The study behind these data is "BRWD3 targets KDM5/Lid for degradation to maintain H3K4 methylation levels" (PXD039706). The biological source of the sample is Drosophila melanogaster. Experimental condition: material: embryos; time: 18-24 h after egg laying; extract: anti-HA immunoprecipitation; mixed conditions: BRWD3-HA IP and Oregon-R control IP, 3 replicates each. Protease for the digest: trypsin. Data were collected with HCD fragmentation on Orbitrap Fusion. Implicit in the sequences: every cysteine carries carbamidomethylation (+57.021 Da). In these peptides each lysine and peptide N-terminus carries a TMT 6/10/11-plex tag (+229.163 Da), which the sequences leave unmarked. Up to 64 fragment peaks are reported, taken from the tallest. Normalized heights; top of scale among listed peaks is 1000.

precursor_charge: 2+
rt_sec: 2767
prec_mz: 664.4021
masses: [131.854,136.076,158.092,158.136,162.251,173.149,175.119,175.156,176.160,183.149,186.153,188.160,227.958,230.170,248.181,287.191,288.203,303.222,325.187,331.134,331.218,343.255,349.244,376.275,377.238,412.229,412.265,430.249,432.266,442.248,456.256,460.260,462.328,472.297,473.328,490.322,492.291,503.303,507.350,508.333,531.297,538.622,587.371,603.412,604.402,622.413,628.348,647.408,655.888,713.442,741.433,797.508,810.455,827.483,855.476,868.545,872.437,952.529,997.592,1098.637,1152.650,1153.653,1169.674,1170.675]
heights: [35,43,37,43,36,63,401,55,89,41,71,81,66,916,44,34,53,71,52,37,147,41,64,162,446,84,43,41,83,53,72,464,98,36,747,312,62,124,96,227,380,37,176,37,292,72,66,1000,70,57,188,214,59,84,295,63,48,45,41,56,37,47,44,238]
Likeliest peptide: TEALPPNK
Match confidence: about even
Competing matches: TAELPPNK, less likely
The peaks leave doubt about the order of one residue pair.
What each peak is for the leading candidate: y1+ at 376.275 | y2+ at 490.322 | y3+ at 587.371 | y5+ at 797.508 | y6+ at 868.545 | y7+ at 997.592 | b1+ at 331.218 | b2+ at 460.260 | b3+ at 531.297 | b5+ at 741.433 | b7+ at 952.529 | b2-H2O+ at 442.248 | a1+ at 303.222 | a2+ at 432.266 | a3+ at 503.303 | a5+ at 713.442 | prec-NH3++ at 655.888 | intact tag at 230.170